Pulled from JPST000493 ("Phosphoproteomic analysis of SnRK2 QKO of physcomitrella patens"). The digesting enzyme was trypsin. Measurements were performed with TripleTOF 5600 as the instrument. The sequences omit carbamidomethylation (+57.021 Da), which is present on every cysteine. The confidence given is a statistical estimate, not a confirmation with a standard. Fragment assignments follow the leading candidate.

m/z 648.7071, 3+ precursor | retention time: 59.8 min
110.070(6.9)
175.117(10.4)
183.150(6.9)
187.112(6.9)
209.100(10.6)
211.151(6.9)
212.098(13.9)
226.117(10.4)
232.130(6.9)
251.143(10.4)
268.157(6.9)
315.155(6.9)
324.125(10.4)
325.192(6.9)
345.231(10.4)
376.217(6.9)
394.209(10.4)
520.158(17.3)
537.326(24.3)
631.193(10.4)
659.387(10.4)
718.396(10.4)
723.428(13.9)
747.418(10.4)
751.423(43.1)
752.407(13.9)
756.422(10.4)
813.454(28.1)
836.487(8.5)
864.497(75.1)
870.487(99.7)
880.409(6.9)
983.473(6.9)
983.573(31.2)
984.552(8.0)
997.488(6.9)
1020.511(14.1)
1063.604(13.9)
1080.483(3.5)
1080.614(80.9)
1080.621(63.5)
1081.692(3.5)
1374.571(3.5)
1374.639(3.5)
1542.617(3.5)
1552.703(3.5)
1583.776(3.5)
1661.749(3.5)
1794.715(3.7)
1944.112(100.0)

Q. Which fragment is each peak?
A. {"immonium H": 110.070, "y1": 175.117, "y3": 345.231, "y6": 659.387, "b7": 751.423, "y7": 756.422, "y8": 813.454, "b8": 864.497, "y9": 870.487, "y10": 983.573, "y11-NH3": 1063.604, "y11": 1080.614, "p": 1944.112}

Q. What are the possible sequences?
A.
1) VSLKDAHIPLGGPNSIIGR: secure, 99%

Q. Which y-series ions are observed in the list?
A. y1, y3, y6, y7, y8, y9, y10 and y11.

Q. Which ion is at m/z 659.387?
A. The m/z 659.387 peak is y6, meaning the last 6 residues (NSIIGR), charge 1+.

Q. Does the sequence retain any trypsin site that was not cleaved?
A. The missed-cleavage count is 1, with no cut after K4.

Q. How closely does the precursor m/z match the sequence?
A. Theoretical m/z 648.7057; mass error +2.2 ppm.